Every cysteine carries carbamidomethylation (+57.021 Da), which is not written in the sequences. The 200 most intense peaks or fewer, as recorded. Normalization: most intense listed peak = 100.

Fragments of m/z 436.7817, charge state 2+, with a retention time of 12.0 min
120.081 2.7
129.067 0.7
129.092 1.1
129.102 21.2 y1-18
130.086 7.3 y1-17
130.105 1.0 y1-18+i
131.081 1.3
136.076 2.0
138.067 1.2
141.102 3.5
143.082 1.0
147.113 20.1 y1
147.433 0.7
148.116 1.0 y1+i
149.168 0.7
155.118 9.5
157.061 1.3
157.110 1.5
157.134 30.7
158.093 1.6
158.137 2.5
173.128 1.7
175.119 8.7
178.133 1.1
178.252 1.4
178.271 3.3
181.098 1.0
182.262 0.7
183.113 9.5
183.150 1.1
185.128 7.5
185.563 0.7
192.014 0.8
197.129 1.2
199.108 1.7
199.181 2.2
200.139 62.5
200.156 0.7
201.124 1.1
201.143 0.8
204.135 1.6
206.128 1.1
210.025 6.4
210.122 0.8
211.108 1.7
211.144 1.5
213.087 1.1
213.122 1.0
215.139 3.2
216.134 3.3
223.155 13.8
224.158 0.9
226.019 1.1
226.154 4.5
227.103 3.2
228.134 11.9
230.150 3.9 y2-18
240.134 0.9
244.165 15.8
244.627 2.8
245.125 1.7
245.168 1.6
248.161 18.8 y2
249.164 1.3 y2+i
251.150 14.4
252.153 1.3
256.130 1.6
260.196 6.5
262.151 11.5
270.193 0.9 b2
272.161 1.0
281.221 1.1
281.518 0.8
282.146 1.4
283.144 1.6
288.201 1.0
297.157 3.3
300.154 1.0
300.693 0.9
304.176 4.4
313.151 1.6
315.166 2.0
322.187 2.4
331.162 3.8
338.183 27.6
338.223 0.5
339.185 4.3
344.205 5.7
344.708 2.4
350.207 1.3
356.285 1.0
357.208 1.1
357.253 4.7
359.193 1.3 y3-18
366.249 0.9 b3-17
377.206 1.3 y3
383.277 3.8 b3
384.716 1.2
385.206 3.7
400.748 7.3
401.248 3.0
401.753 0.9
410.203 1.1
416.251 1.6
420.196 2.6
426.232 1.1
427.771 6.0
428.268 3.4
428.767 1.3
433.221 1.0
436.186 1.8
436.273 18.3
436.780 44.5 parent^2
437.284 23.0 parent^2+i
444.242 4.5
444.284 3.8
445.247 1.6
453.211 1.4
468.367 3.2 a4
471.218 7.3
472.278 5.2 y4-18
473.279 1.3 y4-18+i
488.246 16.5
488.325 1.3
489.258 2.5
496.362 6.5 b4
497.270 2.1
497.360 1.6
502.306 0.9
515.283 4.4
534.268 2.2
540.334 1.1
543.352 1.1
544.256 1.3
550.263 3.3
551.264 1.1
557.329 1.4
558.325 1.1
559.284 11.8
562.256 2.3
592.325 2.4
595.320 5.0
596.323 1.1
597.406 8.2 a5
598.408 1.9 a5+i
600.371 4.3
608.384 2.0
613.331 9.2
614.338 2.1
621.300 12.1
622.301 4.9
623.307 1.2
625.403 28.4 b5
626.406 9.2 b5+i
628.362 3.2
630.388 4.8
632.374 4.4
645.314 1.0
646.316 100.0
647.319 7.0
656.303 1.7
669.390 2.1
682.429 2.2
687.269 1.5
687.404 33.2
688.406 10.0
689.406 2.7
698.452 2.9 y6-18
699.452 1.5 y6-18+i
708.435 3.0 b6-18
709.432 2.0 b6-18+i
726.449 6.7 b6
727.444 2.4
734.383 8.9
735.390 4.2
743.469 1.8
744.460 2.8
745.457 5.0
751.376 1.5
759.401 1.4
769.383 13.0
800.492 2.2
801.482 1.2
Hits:
- RIIIETK (confidence 85%)
Mods: none
Bonds covered: 5 of 6
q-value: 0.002
Source protein: Podocalyxin (Podxl, Q9R0M4)
Neutral mass: 871.549 Da
Further peaks fit a co-eluting peptide: HLAPDYR (2+), giving y1 175.119, b2 251.150, b3 322.187, y2 338.183, y3 453.211, b5 534.268, y4 550.263, y5 621.300, y6 734.383

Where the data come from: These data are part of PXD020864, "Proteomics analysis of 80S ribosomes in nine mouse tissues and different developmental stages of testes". Species sampled: Mus musculus. Experimental condition: material: kidney; time: adult; extract: 80S ribosome (monosome) proteins. The digest was prepared with trypsin. Recorded with HCD fragmentation (instrument: Orbitrap Fusion Lumos).